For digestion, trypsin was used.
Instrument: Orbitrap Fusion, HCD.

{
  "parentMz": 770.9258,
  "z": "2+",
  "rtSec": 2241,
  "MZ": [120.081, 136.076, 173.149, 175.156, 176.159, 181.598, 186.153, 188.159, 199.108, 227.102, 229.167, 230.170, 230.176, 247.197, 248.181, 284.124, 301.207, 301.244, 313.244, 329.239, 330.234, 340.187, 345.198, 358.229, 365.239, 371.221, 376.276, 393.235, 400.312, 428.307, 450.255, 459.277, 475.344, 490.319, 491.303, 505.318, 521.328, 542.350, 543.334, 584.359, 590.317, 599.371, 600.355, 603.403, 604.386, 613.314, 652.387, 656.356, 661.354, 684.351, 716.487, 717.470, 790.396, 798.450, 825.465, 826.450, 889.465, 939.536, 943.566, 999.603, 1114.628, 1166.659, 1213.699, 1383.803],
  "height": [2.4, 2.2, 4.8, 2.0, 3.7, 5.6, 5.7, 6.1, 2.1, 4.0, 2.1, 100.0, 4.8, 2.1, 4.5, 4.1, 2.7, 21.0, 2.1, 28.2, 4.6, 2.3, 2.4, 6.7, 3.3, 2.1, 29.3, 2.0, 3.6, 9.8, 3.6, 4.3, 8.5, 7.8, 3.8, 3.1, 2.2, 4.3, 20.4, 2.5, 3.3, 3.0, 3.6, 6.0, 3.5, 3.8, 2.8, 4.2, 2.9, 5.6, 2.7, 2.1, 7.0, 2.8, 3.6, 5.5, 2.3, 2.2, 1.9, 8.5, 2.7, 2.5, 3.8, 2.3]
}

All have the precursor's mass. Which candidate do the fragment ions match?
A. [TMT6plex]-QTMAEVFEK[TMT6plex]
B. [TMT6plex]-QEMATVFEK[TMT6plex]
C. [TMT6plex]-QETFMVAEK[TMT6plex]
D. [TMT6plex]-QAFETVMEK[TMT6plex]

Selected: A, [TMT6plex]-QTMAEVFEK[TMT6plex]. Matched b and y ions stand at 9 for A, 6 for B, 3 for C and 3 for D.

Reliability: 99%
Matched peaks:
immonium F: 120.081
tag ion: 230.170
a1: 330.234
b1: 358.229
y1: 376.276
b2: 459.277
y2: 505.318
b3: 590.317
y3: 652.387
b4: 661.354
b5: 790.396
b6: 889.465